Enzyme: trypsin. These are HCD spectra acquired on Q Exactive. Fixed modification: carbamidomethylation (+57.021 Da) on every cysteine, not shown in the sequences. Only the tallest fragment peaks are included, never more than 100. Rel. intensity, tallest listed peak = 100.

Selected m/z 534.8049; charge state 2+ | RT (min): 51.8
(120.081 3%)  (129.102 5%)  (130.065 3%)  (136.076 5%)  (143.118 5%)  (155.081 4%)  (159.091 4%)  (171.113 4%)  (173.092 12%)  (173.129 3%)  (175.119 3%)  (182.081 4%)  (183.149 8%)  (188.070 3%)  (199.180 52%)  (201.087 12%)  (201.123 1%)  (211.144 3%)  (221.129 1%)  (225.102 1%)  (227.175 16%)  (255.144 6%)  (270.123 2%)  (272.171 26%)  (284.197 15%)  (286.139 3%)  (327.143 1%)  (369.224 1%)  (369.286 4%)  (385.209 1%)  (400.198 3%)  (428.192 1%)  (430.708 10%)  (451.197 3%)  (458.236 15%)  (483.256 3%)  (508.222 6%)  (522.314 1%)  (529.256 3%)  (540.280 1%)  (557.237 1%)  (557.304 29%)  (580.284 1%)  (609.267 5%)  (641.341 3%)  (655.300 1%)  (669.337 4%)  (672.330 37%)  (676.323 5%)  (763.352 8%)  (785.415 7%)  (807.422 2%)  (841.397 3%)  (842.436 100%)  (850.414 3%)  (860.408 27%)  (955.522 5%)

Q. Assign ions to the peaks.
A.
* 175.119 = y1 +R
* 272.171 = y2 +P
* 458.236 = y4 +GE
* 557.304 = y5 +V
* 672.330 = y6 +D
* 785.415 = y7 +I
* 842.436 = y8 +G
* 955.522 = y9 +I
* 227.175 = b2 +LI
* 284.197 = b3 +G
* 255.144 = y2-NH3
* 540.280 = y5-NH3
* 655.300 = y6-NH3
* 199.180 = a2
* 143.118 = int(IG-CO)
* 171.113 = int(IG)
* 286.139 = int(GID)
* 385.209 = int(GIDV)

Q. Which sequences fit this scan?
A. LIGIDVGEPR - firm, 99%

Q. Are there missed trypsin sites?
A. None present.

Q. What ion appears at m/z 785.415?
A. m/z 785.415, ion y7, the last 7 residues (IDVGEPR), charge 1+.

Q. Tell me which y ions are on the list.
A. y1, y2, y4, y5, y6, y7, y8 and y9.

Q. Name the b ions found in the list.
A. b2 and b3.